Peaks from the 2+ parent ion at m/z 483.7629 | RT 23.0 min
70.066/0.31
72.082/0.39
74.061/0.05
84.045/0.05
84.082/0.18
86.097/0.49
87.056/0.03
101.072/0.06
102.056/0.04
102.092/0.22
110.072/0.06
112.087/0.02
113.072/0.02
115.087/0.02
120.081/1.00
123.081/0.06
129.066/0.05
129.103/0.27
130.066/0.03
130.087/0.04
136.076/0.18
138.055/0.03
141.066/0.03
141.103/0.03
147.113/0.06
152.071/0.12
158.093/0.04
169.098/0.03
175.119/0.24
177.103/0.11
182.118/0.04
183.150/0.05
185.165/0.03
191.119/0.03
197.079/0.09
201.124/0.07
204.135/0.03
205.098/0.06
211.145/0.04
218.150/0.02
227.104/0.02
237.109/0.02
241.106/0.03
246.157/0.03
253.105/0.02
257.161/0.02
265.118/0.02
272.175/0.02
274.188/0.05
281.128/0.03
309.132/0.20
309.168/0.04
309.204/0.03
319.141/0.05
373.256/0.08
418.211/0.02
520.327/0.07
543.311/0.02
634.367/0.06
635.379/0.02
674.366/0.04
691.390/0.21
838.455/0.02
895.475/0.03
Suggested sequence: AGFGNFVVR - 0.99
Stretches of unproven order: none
Peak annotations: 120.081 (imm(F)) | 72.082 (imm(V)) | 175.119 (y1) | 691.390 (y6) | 177.103 (GF-28 internal) | 373.256 (y3) | 520.327 (y4) | 101.072 (a2) | 634.367 (y5) | 205.098 (GF internal) | 129.066 (b2) | 274.188 (y2) | 319.141 (FGN internal) | 674.366 (y6-17) | 158.093 (y1-17) | 87.056 (imm(N)) | 895.475 (y8) | 257.161 (y2-17) | 838.455 (y7) | 418.211 (GNFV internal) | 112.087 (imm(R-17))

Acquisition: Sample origin: Nitrospira moscoviensis. Experimental condition: strain: M-1; genome: NZ_CP011801.1; material: cells; medium: NOB mineral salts medium with nitrite; setting: membrane bioreactor, steady state; extract: membrane protein fraction (DDM solubilised). The peptides result from digestion with trypsin. The mass spectrometer was Q Exactive.